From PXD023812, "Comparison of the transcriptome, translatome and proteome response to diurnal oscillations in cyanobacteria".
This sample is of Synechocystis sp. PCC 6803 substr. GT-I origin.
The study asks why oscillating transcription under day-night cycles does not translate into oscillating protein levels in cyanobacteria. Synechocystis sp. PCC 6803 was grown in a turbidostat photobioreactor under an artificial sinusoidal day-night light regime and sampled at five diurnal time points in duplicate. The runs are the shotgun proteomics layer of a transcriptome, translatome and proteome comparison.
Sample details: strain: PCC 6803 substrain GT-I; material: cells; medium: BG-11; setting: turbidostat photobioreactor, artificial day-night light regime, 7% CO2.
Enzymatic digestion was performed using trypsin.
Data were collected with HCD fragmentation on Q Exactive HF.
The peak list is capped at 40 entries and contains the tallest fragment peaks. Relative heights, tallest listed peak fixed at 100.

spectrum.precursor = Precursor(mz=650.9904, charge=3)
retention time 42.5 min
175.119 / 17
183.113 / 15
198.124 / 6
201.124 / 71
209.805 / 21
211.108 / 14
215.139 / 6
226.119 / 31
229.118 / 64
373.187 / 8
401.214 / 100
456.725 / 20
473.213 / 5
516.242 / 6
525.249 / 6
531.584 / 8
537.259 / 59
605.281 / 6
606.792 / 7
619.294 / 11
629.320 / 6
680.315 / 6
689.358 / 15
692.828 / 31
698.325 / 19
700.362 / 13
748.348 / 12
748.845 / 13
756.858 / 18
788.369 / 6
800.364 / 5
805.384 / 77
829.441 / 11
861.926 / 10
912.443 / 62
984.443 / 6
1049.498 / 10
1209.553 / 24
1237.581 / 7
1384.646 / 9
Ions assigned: 175.12 = y1; 198.12 = int. PQ-CO; 201.12 = a2; 211.11 = b2-H2O; 226.12 = int. PQ; 229.12 = b2; 373.19 = int. PQF; 401.21 = y3; 456.73 = y8^2+; 473.21 = int. FSTH; 516.24 = y4; 525.25 = y9^2+; 537.26 = y14^3+; 619.29 = y11^2+; 629.32 = y5; 692.83 = y12^2+; 698.33 = int. PQFSTH; 700.36 = y6; 748.35 = y13-NH3^2+; 748.85 = y13-NH3^2+ isotope; 756.86 = y13^2+; 805.38 = y14^2+; 861.93 = y15^2+; 912.44 = y8; 1049.50 = y9; 1237.58 = y11; 1384.65 = y12
Top hit: EVLPQFSTHPDALDPER
Confidence: confident, 99%
Modified residues: none
Calculated mass: 1949.9483 Da
Precursor mass error: +0.5 ppm
Matched intensity: 84%
Cleavages seen: 12 of 16
From protein: Probable RuBisCO transcriptional regulator (rbcR, P73123)
Position in protein: 299-315
Stretches of unproven order: E1-V2, S7-T8, P10-D11, P15-E16